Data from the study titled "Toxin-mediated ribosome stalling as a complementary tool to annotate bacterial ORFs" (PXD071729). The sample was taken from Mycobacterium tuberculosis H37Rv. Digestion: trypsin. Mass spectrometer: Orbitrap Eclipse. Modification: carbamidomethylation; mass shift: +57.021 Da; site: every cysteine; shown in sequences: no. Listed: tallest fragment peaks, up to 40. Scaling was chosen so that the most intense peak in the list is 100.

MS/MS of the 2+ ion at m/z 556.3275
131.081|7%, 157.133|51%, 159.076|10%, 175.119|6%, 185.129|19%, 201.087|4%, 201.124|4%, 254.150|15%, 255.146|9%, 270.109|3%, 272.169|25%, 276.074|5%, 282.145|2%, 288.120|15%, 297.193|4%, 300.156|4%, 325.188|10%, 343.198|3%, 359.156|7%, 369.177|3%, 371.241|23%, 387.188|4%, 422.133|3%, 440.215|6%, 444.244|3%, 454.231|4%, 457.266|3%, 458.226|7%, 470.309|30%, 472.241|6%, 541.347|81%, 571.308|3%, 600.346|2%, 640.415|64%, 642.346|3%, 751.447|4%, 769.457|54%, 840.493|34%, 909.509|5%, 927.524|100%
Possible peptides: {"ALSAEVAVVPR": "99%"}
Mods: none
Cleavages seen: 8 of 10
Protein: Polyribonucleotide nucleotidyltransferase (pnp, P9WI57)
Protein's organism: Mycobacterium tuberculosis
Residues the ladder does not order: A1-L2, S3-A4
Explained peaks: {"internal SA-CO": 131.081, "a2": 157.133, "internal SA": 159.076, "y1": 175.119, "b2": 185.129, "internal AE": 201.087, "internal LS": 201.124, "b3-H2O": 254.150, "y2-NH3": 255.146, "internal SAE-H2O": 270.109, "y2": 272.169, "internal AEV-H2O": 282.145, "internal SAE": 288.120, "internal AEV": 300.156, "b4-H2O": 325.188, "b4": 343.198, "y3": 371.241, "internal SAEV": 387.188, "a5": 444.244, "b5-H2O": 454.231, "y4": 470.309, "b5": 472.241, "y5": 541.347, "b6": 571.308, "y6": 640.415, "b7": 642.346, "y7-H2O": 751.447, "y7": 769.457, "y9-H2O": 909.509, "y9": 927.524}